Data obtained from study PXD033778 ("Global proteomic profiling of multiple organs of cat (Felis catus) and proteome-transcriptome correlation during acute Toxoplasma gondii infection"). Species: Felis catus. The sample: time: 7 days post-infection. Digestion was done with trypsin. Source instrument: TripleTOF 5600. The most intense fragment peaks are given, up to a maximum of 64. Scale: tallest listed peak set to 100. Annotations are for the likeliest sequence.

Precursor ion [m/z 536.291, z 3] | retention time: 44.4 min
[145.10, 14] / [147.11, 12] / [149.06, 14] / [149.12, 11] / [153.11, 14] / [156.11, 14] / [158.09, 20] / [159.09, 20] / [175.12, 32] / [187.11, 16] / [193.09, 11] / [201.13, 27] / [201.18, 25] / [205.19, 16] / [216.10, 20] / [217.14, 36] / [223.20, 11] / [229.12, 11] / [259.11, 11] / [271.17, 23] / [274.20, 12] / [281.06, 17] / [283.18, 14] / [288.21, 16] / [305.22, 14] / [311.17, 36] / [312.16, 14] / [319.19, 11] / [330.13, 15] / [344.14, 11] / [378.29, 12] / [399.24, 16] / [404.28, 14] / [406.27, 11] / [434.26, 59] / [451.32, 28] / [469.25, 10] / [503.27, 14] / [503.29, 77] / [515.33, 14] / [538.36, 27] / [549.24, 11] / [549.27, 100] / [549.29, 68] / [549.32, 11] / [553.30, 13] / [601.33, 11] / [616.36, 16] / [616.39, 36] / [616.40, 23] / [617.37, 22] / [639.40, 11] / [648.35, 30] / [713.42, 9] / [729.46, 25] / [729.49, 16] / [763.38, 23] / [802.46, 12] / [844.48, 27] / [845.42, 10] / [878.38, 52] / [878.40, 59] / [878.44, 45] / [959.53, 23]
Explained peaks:
y1 +R: 175.12
y2 +L: 288.21
y4 +SQ: 503.29
y5 +L: 616.39
y6 +L: 729.46
y7 +D: 844.48
y8 +D: 959.53
b1 +[+304.2054]-E: 434.26
b2 +D: 549.29
b3 +V: 648.35
b4 +D: 763.38
b5 +D: 878.40
y1-NH3: 158.09
y2-NH3: 271.17
y3-NH3: 399.24
a1: 406.27
int(DVD): 330.13
int(DDL): 344.14
Candidates, best first:
- [+304.2054]-EDVDDLLSQLR [high, 99%]
Modified residues: an iTRAQ 8-plex tag on the N-terminus
Formula: C61[13C]7H115N18[15N]O25
Theoretical neutral mass: 1605.8517 Da
Cleavages seen: 9 of 10
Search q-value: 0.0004
Organism: Felis catus
Order taken from the database: S8-Q9